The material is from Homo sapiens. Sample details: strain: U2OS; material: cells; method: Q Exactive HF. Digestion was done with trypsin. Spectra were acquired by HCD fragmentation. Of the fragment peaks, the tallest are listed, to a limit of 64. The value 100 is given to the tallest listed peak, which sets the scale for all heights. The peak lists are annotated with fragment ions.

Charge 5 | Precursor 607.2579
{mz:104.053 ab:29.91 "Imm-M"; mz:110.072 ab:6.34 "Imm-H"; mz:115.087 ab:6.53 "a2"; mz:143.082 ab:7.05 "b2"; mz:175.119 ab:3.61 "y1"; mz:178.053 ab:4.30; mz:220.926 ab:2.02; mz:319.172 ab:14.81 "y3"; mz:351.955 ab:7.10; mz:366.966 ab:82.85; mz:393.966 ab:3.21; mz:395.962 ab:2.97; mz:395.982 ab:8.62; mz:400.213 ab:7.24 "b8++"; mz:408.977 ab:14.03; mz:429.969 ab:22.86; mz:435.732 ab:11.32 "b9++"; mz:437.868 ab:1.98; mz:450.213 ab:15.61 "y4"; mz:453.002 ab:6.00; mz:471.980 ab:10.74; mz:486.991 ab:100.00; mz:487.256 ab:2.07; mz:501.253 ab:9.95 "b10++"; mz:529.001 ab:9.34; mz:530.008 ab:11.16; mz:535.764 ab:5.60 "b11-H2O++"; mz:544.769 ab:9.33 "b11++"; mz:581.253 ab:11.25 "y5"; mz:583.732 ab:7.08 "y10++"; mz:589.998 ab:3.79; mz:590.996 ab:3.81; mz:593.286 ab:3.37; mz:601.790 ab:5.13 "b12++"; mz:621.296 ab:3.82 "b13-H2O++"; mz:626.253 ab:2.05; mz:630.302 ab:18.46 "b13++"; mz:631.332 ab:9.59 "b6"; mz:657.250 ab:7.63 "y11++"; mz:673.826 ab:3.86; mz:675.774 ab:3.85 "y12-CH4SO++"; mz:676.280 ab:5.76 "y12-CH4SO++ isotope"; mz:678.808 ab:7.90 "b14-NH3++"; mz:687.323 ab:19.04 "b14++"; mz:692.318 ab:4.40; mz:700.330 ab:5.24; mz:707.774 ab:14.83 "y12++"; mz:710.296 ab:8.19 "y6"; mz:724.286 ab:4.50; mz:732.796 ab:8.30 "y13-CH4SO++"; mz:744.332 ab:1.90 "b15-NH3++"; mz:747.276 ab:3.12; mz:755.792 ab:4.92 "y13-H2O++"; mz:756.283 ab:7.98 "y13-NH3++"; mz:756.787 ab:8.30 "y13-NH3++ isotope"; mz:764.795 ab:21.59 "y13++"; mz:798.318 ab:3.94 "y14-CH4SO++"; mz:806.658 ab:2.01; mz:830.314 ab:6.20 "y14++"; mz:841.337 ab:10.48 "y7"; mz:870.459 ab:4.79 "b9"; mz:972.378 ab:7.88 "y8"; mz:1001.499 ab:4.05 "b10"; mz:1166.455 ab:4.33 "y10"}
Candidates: {"AALTHHPAAMSNGNMNTM[Oxidation]GHMMEMMGSR": "99%"}
Modified residues: oxidation on M18
Molecular formula: C119H194N40O39S7
Calculated mass: 3031.2472 Da
Cleavages seen: 20 of 27
Source protein: Cyclic AMP-responsive element-binding protein 5 (CREB5, Q02930)
Position in protein: 238-265
Species: Homo sapiens
Residues whose order the peaks leave open: L3-H6, P7-A8, G19-H20, G26-S27